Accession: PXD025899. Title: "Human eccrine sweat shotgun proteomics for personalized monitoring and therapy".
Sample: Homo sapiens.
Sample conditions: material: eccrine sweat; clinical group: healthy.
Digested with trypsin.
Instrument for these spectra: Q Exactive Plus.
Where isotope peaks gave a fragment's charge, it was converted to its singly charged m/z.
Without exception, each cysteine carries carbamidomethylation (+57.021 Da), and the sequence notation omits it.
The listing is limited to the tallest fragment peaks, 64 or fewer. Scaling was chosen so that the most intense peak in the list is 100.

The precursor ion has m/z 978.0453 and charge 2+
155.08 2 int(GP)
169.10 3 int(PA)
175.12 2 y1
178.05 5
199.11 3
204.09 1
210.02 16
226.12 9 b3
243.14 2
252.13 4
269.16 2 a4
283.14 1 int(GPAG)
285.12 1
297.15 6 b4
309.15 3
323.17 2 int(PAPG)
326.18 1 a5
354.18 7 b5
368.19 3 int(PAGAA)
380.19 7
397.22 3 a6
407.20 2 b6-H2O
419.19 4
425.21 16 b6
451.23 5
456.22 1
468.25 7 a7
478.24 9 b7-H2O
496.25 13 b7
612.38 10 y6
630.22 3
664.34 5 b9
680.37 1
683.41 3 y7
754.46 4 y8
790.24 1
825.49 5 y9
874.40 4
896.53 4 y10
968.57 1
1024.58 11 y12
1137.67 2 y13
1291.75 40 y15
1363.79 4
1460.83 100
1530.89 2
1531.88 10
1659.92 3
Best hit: AGPAGAAPAPGLGAAAAAPGALVR 99%
Modifications: none
Elemental formula: C86H143N27O25
Monoisotopic mass: 1954.0748 Da
Precursor mass error: +0.6 ppm
Bond coverage: 14 of 23
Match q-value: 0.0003
Organism: Homo sapiens
Observed mass: 1954.076 Da
Peptide ends: one end was not made by the enzyme
Residues whose order the peaks leave open: A1-P3, P8-A9, P10-G11, G13-A14, P19-V23